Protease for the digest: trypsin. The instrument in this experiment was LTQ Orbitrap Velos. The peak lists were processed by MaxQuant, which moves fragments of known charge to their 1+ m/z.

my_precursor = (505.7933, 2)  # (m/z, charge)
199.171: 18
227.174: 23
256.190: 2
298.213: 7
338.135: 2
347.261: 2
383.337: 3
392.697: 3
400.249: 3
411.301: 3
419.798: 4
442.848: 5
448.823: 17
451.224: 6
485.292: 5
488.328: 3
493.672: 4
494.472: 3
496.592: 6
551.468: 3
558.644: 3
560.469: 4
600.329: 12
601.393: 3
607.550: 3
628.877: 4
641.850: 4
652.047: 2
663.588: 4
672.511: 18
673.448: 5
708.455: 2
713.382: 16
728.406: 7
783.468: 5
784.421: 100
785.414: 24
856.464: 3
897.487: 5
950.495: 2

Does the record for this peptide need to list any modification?
Yes, this peptide carries carbamidomethylation on C6 and a heavy SILAC label on K9.

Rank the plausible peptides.
ILALDC[+57.0215]GLK[+8.0142] (0.99)

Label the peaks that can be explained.
713.382 y6
784.421 y7
392.697 y7(2+)
897.487 y8
227.174 b2
298.213 b3
411.301 b4
856.464 b8
785.414 y7 iso1

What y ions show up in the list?
y6, y7 and y8.

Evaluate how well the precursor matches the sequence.
A theoretical m/z of 505.7934 puts the error at -0.1 ppm.

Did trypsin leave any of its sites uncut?
None present.

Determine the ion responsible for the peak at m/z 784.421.
The peak at m/z 784.421 is y7: the last 7 residues (ALDCGLK), charge 1+.